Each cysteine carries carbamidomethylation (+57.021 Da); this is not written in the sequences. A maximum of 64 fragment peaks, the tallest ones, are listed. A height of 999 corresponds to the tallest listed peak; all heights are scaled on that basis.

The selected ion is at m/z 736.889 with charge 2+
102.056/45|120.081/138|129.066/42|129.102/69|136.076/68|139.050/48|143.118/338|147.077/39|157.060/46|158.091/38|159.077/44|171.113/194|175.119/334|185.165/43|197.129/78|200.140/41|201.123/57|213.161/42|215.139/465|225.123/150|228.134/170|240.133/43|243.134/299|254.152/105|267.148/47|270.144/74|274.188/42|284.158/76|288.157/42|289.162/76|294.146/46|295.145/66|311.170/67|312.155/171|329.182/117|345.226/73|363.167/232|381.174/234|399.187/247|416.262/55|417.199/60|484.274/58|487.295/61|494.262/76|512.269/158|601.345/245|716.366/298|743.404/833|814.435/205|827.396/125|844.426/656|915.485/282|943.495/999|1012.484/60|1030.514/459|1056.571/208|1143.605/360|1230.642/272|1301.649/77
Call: ELSSIVQDNAAAVR (confident, 99%)
PTMs: none | Elemental formula: C61H105N19O23 | Theoretical neutral mass: 1471.7631 Da | Matched intensity: 63% | Bond coverage: 12 of 13 | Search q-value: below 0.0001 | Taxon: Myxococcus xanthus | Order not fixed by the main ion series: E1-L2
Labelled peaks:
- a1, 102.06
- internal-AV-CO, 143.12
- y1-NH3, 158.09
- internal-AV, 171.11
- y1, 175.12
- internal-IV-CO, 185.17
- internal-VQ-CO, 200.14
- internal-LS, 201.12
- internal-IV, 213.16
- a2, 215.14
- b2-H2O, 225.12
- internal-VQ, 228.13
- b2, 243.13
- internal-LSS-H2O, 270.14
- y2, 274.19
- internal-LSS, 288.16
- b3-H2O, 312.16
- y3, 345.23
- b4-H2O, 399.19
- y4, 416.26
- b4, 417.20
- y5, 487.30
- b5-H2O, 512.27
- y6, 601.35
- y7, 716.37
- y8-NH3, 827.40
- y8, 844.43
- y9, 943.50
- y10, 1056.57
- y11, 1143.61
- y12, 1230.64

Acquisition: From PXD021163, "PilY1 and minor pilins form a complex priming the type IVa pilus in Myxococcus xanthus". The sample was sourced from Myxococcus xanthus DK 1622. The sample: strain: DK1622 derivative. The peptides result from digestion with trypsin. Spectrometer: Q Exactive.